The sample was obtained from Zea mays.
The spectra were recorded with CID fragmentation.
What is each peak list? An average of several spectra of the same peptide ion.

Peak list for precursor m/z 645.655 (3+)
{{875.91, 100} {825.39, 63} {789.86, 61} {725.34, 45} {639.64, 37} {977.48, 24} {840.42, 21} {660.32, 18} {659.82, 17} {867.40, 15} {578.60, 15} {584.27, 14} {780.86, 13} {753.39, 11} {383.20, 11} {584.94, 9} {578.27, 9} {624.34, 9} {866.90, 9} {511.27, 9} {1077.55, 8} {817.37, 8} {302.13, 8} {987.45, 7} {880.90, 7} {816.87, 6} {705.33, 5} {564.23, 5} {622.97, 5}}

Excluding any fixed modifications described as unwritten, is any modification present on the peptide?
Negative.

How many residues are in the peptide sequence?
17 residues.

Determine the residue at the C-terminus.
R, that is, arginine.

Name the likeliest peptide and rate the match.
ALTAEMNQVHSELQHAR
Estimated confidence: 99%

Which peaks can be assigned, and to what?
302.13 internal TAE | 383.20 y3 | 511.27 y4 | 584.27 y15+++ | 624.34 y5 | 639.64 p-H2O+++ | 659.82 y11++ | 660.32 y11++ 13C | 725.34 y12++ | 753.39 y6 | 780.86 y13-H2O++ | 789.86 y13++ | 816.87 y14-NH3++ | 817.37 y14-NH3++ 13C | 825.39 y14++ | 840.42 y7 | 866.90 y15-H2O++ | 867.40 y15-NH3++ | 875.91 y15++ | 880.90 b16++ | 977.48 y8